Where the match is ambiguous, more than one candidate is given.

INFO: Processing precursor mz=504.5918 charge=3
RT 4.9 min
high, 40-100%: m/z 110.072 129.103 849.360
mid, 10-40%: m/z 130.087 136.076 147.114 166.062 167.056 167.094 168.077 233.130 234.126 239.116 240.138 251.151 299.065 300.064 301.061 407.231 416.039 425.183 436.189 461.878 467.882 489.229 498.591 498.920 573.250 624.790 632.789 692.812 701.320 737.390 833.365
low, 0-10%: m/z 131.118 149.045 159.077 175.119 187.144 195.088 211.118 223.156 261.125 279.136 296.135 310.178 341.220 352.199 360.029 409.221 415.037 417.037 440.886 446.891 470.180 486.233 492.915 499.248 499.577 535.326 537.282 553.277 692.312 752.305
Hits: {"[Carbamidomethyl]-HTLQTHSDKPYK": "low", "H[Carbamidomethyl]TLQTHSDKPYK": "very low"}
Too few site-determining ions to place the modification firmly.
Source protein: B-cell lymphoma 6 protein (BCL6, P41182) | Residues: 536-547 | Species: Homo sapiens | Observed mass: 1510.754 Da
Annotation for the leading candidate:
| m/z | ion |
|---|---|
| 110.07 | imm H |
| 129.10 | y1-H2O |
| 167.09 | a1 |
| 147.11 | y1 |
| 407.23 | y3 |
| 130.09 | y1-NH3 |
| 498.92 | prec-NH3 3+ |
| 489.23 | b8 2+ |
| 498.59 | prec-H2O 3+ |
| 136.08 | imm Y |
| 737.39 | y6 |
| 535.33 | y4 |
| 310.18 | y2 |
| 553.28 | b9 2+ |
| 296.14 | b2 |
| 537.28 | b4 |
| 195.09 | b1 |
| 409.22 | b3 |

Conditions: The sample was prepared from Homo sapiens. The study maps post-translational modification sites of the transcriptional repressor BCL6 and identifies its interacting proteins. BCL6 immunocomplexes were separated by gel, and the BCL6 band was excised and analysed by mass spectrometry. BCL6 immunoprecipitation, gel band excision, in-gel trypsin digestion; LC-MS/MS on Orbitrap Fusion Lumos. Sample conditions: material: BCL6 immunocomplex gel band; extract: BCL6 immunoprecipitation, in-gel trypsin digest; treatment: bait: BCL6. The proteins underwent trypsin digestion. Spectra from Orbitrap Fusion Lumos, fragmentation method HCD.